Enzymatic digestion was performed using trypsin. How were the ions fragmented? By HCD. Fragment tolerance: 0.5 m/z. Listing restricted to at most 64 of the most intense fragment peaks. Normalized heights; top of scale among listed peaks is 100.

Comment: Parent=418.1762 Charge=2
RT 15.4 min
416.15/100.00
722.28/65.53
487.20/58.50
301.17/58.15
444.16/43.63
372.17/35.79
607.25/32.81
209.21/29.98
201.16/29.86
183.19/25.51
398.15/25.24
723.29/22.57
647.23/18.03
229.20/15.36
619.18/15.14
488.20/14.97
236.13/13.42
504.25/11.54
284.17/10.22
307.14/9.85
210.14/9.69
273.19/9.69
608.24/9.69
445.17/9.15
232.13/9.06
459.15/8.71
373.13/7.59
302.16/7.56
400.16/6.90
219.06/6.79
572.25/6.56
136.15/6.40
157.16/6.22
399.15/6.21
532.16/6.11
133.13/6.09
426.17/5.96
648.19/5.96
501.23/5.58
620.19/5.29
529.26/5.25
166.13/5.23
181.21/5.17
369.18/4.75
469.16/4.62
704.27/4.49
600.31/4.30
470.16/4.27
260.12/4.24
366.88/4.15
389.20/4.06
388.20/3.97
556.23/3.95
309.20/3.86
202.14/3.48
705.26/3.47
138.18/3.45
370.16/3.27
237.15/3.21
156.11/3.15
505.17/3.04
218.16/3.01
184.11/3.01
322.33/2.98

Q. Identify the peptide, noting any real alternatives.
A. LDYHAC[Carbamidomethyl]G (99%)

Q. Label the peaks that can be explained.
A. {"236.13": "y2", "307.14": "y3", "444.16": "y4", "607.25": "y5", "722.28": "y6", "229.20": "b2", "529.26": "b4", "600.31": "b5", "218.16": "y2-H2O", "426.17": "y4-H2O", "704.27": "y6-H2O", "201.16": "a2", "501.23": "a4", "136.15": "Imm-Y", "445.17": "y4 13C", "608.24": "y5 13C", "723.29": "y6 13C"}